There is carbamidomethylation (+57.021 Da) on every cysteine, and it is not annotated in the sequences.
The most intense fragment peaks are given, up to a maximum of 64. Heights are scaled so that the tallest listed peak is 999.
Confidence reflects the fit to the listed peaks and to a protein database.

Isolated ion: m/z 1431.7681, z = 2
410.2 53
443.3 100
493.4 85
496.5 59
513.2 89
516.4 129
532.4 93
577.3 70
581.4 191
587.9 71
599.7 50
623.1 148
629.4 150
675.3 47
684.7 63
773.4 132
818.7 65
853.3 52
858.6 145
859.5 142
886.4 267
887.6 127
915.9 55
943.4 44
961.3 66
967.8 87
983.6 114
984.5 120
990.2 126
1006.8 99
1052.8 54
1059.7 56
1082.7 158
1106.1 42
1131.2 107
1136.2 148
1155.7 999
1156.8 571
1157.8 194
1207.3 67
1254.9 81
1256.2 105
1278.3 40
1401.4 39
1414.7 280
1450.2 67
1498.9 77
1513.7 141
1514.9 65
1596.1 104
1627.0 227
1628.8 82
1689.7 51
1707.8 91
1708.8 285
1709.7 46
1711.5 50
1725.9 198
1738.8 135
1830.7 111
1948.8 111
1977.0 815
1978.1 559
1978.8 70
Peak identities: y(11) 1155.7, y(19) 1977.0, y(11) 13C 1156.8, y(19) 13C 1978.1, y(16)-NH3 1708.8, b(9) 886.4, y(15) 1627.0, y(16) 1725.9, a(9) 858.6, y(14) 1513.7, y(7) 773.4, y(9)-NH3 984.5, b(10) 983.6, b(17) or y(16)-H2O 1707.8, b(6) 513.2, y(12) 1254.9, y(14) 13C 1514.9, a(11) 1052.8, y(16)-NH3 13C 1709.7
Best hit: IAAEGALPYPPGVLCVVPGEVWGGAVQR
Assignment confidence: highly likely, 90%
Next best: nothing close
Calculated monoisotopic mass: 2861.4898 Da; Error: +11.1 ppm; Bonds covered: 9 of 27; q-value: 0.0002; From protein: Constitutive ornithine decarboxylase (speC, P21169); Location: 644-671; Precursor neutral mass: 2861.522 Da

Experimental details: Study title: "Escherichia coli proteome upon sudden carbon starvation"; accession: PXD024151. Material from Escherichia coli was analysed. Experimental condition: material: cells. Proteolysis: trypsin. Instrument: LTQ Orbitrap Elite, CID. Fragment masses are of low resolution, good to about 0.5 m/z.